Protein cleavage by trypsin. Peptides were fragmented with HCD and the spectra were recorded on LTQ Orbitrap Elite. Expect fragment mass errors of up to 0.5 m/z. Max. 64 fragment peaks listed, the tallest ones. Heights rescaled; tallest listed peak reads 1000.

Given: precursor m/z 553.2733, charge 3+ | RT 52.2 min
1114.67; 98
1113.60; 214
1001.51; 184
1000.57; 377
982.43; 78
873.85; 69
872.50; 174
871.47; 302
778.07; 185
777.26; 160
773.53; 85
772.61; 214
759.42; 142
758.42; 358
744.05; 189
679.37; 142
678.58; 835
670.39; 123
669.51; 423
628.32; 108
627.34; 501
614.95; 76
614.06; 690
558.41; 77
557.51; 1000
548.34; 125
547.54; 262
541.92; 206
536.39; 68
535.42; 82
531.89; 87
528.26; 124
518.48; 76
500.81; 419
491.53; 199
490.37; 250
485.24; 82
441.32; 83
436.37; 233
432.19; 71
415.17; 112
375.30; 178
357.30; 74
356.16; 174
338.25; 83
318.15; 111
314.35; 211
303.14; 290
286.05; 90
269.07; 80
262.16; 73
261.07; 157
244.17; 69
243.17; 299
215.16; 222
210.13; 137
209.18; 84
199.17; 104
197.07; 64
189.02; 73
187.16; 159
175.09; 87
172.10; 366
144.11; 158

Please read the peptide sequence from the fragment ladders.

Precursor: m/z 553.2733; charge: 3+; neutral mass: 1656.798 Da.

y series read C-terminus first; origin at water plus a proton (19.018):
y1 175.09: +156.07 = R
y3 375.30: +200.21 = a gap consistent with A + E, or C + P, or L/I + S, or T + V
y4 490.37: +115.07 = D
y5 627.34: +136.97 = H
y6 758.42: +131.08 = M
y7 871.47: +113.05 = L/I
y8 1000.57: +129.10 = E
y9 1113.60: +113.03 = L/I
MH+ - last y ion: 544.21 = residues left unassigned

From a start of one proton (1.007), the b ions read from the N-terminal end:
b2 172.10: +171.09 = a gap consistent with G + N
b3 303.14: +131.04 = M
b4 432.19: +129.05 = E

The complement of y 1113.60 lies 113.02 from b 432.19: L/I

Putting the steps together: [171.09 Da]MELLELMHD[200.21 Da]R. This is not a full sequence. I and L are not distinguished.

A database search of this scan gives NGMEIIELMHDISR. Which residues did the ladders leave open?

- NG: calculated 171.064, observed 171.09
- IS: calculated 200.116, observed 200.21
The whole peptide comes to 1656.796 Da, against 1656.798 measured.

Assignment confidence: 0.99
Fragment matches:
a2	144.11
b2	172.10
y1	175.09
b3	303.14
y5²⁺	314.35
y3	375.30
b4-NH3	415.17
b4	432.19
y7²⁺	436.37
y4	490.37
y8²⁺	500.81
b5-NH3	528.26
p-H2O³⁺	547.54
y9²⁺	557.51
y10²⁺	614.06
y5	627.34
y5 iso1	628.32
y11-H2O²⁺	669.51
y11²⁺	678.58
y12²⁺	744.05
y6	758.42
y6 iso1	759.42
y13²⁺	772.61
y7	871.47
y7 iso1	872.50
y8-H2O	982.43
y8	1000.57
y8 iso1	1001.51
y9	1113.60
y9 iso1	1114.67